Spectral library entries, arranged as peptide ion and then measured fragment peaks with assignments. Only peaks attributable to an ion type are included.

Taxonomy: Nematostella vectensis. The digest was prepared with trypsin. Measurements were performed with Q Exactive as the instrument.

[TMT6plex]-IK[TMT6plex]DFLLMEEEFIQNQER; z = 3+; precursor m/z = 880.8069
120.080:158 [F immonium]
175.118:217 [y1+]
230.169:252 [tag ion]
231.096:43 [int. EE-CO]
259.091:39 [int. EE]
315.258:40 [a1+]
343.253:63 [b1+]
546.261:90 [y4+]
657.291:45 [y5-NH3+]
674.318:170 [y5+]
787.400:139 [y6+]
815.536:999 [b3+]
934.466:162 [y7+]
934.610:52 [a4+]
962.603:480 [b4+]
1047.692:302 [a5+]
1063.512:146 [y8+]
1075.687:670 [b5+]
1160.775:161 [a6+]
1188.771:639 [b6+]
1192.554:148 [y9+]
1319.809:231 [b7+]
1321.595:163 [y10+]
1420.856:40 [a8+]
1448.851:204 [b8+]
1452.634:166 [y11+]
1565.720:97 [y12+]
1577.892:195 [b9+]
1678.944:41 [a10+]
1706.936:268 [b10+]
1825.861:40 [y14+]
1854.004:73 [b11+]
ID confidence: 99%

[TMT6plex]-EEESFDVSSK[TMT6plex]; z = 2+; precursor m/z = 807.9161
120.081:65 [F immonium]
230.169:999 [tag ion]
331.217:92 [a1+]
359.211:181 [b1+]
376.274:250 [y1+]
463.306:133 [y2+]
488.254:141 [b2+]
550.337:218 [y3+]
589.301:70 [a3+]
617.294:190 [b3+]
649.406:360 [y4+]
704.325:110 [b4+]
764.430:96 [y5+]
911.504:123 [y6+]
966.421:538 [b6+]
998.534:104 [y7+]
1065.490:180 [b7+]
1127.573:75 [y8+]
1152.520:67 [b8+]
1256.614:131 [y9+]
ID confidence: 99%

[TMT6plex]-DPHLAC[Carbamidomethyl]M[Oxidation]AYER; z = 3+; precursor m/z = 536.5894
110.071:471 [H immonium]
133.043:42 [C(cam) immonium]
136.075:42 [Y immonium]
158.092:26 [y1-NH3+]
175.118:195 [y1+]
207.123:172 [int. PH-CO]
223.155:52 [int. HL-CO]
230.170:95 [tag ion]
235.118:413 [int. PH]
251.150:57 [int. HL]
345.196:999 [b1+]
348.202:38 [int. PHL]
442.249:214 [b2+]
467.224:39 [y3+]
538.261:87 [y4+]
551.312:514 [a3+]
579.307:667 [b3+]
621.297:93 [y5-CH4SO+]
685.295:25 [y5+]
763.428:58 [b5+]
781.327:205 [y6-CH4SO+]
845.325:48 [y6+]
852.364:348 [y7-CH4SO+]
916.362:75 [y7+]
923.458:26 [b6+]
965.448:199 [y8-CH4SO+]
1029.446:40 [y8+]
1102.506:64 [y9-CH4SO+]
1166.505:26 [y9+]
1199.558:26 [y10-CH4SO+]
ID confidence: 99%

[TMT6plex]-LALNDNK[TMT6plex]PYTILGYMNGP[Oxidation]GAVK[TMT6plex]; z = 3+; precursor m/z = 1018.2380
136.075:80 [Y immonium]
230.169:999 [tag ion]
315.257:162 [a1+]
343.252:336 [b1+]
414.289:251 [b2+]
527.373:123 [b3+]
716.447:390 [y5+]
756.441:318 [b5+]
773.467:416 [y6+]
870.484:102 [b6+]
887.510:277 [y7+]
1199.746:171 [a7+]
1227.740:376 [b7+]
1238.636:189 [y10+]
1351.717:79 [y11+]
1459.863:88 [a9+]
1487.854:130 [b9+]
1560.905:71 [a10+]
1570.889:88 [b10-H2O+]
1588.902:300 [b10+]
1673.990:130 [a11+]
1683.974:70 [b11-H2O+]
1701.984:274 [b11+]
1815.067:167 [b12+]
1872.091:209 [b13+]
ID confidence: 99%

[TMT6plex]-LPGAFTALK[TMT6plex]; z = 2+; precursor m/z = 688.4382
120.080:69 [F immonium]
155.081:43 [int. PG]
226.118:69 [int. PGA]
230.169:999 [tag ion]
315.258:416 [a1+]
343.252:567 [b1+]
373.186:33 [int. PGAF]
376.274:248 [y1+]
489.357:127 [y2+]
497.327:24 [b3+]
517.312:56 [y8++]
545.268:39 [int. PGAFTA]
560.394:100 [y3+]
568.364:47 [b4+]
661.440:111 [y4+]
715.433:24 [b5+]
808.508:77 [y5+]
879.550:30 [y6+]
887.517:36 [b7+]
936.566:40 [y7+]
1000.599:29 [b8+]
1015.609:27 [y8-H2O+]
1033.618:652 [y8+]
ID confidence: 99%

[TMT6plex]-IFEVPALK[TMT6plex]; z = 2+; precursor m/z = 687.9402
120.080:42 [F immonium]
169.096:31 [int. PA]
230.169:857 [tag ion]
277.117:42 [int. FE]
315.258:286 [a1+]
343.252:391 [b1+]
376.274:304 [y1+]
462.326:34 [a2+]
489.358:147 [y2+]
490.321:159 [b2+]
560.394:52 [y3+]
591.367:137 [a3+]
619.362:764 [b3+]
657.446:999 [y4+]
690.435:103 [a4+]
718.430:433 [b4+]
756.514:166 [y5+]
815.482:24 [b5+]
885.556:75 [y6+]
886.518:69 [b6+]
999.603:49 [b7+]
1032.625:225 [y7+]
ID confidence: 99%